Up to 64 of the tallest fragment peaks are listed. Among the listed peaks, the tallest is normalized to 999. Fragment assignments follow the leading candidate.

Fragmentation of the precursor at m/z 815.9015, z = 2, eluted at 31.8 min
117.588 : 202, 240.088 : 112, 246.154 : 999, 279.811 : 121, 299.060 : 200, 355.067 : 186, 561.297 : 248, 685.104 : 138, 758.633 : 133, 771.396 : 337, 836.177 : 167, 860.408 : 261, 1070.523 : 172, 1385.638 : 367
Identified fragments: 246.154 y2, 561.297 y5, 860.408 y8, 771.396 b7, 1385.638 b13
Proposed sequence: TISRPTDSPDISDAR
Certainty: low

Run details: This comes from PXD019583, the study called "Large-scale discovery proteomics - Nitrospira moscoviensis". Source organism: Nitrospira moscoviensis. Conditions of this sample: run type: fraction series; strain: M-1; genome: NZ_CP011801.1; material: cells; medium: NOB mineral salts medium with nitrite; setting: membrane bioreactor, steady state; extract: soluble protein fraction, high pH reversed-phase fractionated; fraction: high pH fraction 2. Digestion was done with trypsin. Acquired on Q Exactive.